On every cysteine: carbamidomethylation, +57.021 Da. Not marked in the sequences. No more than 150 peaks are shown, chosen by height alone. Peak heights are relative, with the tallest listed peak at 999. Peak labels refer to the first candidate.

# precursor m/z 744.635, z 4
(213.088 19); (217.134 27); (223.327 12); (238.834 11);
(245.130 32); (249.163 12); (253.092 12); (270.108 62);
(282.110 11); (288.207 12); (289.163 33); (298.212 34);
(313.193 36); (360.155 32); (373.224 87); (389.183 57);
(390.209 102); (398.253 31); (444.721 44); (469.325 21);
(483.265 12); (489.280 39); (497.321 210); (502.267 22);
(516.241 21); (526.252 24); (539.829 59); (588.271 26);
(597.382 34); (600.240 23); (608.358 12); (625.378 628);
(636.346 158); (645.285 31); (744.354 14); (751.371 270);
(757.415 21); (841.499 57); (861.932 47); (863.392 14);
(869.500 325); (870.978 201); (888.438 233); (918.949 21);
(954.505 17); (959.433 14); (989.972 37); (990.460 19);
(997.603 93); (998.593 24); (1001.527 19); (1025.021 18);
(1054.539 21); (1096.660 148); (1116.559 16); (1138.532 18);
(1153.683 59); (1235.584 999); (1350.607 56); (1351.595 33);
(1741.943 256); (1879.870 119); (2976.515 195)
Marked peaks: 213.088 int. PD, 217.134 int. PF-CO, 245.130 int. PF, 249.163 b5(2+), 253.092 int. HD, 270.108 int. GPD, 289.163 y3, 313.193 b6(2+), 360.155 int. PDF, 373.224 int. PFK, 390.209 y4, 398.253 b4, 444.721 y8(2+), 469.325 a5, 489.280 y5, 497.321 b5, 526.252 y9(2+), 539.829 b10-H2O(2+), 588.271 int. PDFID, 597.382 a6, 600.240 int. PSYHD, 608.358 b6-NH3, 625.378 b6, 636.346 y6, 751.371 y7, 863.392 y15(2+), 869.500 b8, 870.978 b16(2+), 888.438 y8, 954.505 b18-NH3(2+), 989.972 y18(2+), 997.603 b9, 1096.660 b10, 1138.532 y10, 1153.683 b11, 1235.584 y11, 1350.607 y12, 1879.870 y17
Best match: RGLAVQPFKVGPDFIDPSYHDFVTGGR (confidence 99%)
Monoisotopic mass: 2974.5090 Da
Matched intensity: 81%
Bonds covered: 18 of 26
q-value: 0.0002
Source protein: Cobyrinate a,c-diamide synthase (cbiA, A0A060HGA2)
Location: 33-59
Protein's organism: Nitrososphaera viennensis
Measured neutral mass: 2974.511 Da
Order not fixed by the main ion series: R1-A4, P7-F8, D13-I15, G25-R27

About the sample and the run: Sample origin: Nitrososphaera viennensis EN76. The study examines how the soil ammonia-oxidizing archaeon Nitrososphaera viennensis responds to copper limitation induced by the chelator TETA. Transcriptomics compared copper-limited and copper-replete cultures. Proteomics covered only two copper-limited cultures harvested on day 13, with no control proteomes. Sample conditions: strain: EN76; material: cells; treatment: copper limitation (TETA chelator); time: 13 days; extract: TRIzol protein extract. Proteins were subjected to digestion with trypsin. Instrument = Q Exactive Plus. Charge deconvolution was applied to those fragments whose charge was readable.